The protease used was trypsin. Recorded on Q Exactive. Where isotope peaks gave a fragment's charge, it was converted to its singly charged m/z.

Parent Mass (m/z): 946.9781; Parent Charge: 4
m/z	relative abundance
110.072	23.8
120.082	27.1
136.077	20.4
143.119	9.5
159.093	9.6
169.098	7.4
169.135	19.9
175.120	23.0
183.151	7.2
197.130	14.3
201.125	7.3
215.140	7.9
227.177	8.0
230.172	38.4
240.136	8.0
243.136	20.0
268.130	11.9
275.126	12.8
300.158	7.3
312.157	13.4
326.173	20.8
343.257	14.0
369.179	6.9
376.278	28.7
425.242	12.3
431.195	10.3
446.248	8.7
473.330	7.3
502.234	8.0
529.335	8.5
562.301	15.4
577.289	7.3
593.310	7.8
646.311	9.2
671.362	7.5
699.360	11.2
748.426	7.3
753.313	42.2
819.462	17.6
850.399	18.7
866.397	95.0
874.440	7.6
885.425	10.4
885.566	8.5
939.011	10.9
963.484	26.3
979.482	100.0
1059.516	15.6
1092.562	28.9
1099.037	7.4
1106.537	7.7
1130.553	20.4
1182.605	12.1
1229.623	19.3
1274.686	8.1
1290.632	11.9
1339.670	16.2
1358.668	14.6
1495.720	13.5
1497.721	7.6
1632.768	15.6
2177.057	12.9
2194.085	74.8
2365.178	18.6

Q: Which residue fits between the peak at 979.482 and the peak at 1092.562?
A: The peaks are 113.080 apart, matching leucine or isoleucine (L/I) with residue mass 113.084.

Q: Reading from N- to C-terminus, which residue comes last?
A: Residue: arginine (R).

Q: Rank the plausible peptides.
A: {"(+229.16)-SEM(+15.99)C(+57.02)LILESLGIPVEVHHHEVAGQGQNEIGTR": 0.99}

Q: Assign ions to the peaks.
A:
| m/z | ion |
|---|---|
| 110.072 | imm H |
| 169.135 | int(PV-CO) |
| 175.120 | y1 |
| 197.130 | int(PV) |
| 201.125 | int(SL) |
| 215.140 | int(LE-CO) |
| 227.177 | int(LI) |
| 230.172 | tag ion |
| 243.136 | int(LE) |
| 275.126 | int(HH) |
| 300.158 | int(EVA) |
| 326.173 | int(PVE) |
| 425.242 | int(PVEV) |
| 446.248 | b2 |
| 562.301 | int(PVEVH) |
| 699.360 | int(PVEVHH) |
| 753.313 | b4 |
| 866.397 | b5 |
| 874.440 | y8 |
| 885.425 | y16²⁺ |
| 979.482 | b6 |
| 1059.516 | y10 |
| 1092.562 | b7 |
| 1130.553 | y11 |
| 1182.605 | y22²⁺ |
| 1229.623 | y12 |
| 1290.632 | b9-H2O |
| 1358.668 | y13 |
| 1495.720 | y14 |
| 1632.768 | y15 |
| 2177.057 | y20-NH3 |
| 2194.085 | y20 |

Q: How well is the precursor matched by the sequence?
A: The m/z should be 946.9792 in theory, so the error is -1.1 ppm.

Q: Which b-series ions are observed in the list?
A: b2, b4, b5, b6 and b7.

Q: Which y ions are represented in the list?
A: y1, y8, y10, y11, y12, y13, y14, y15, y16, y20 and y22.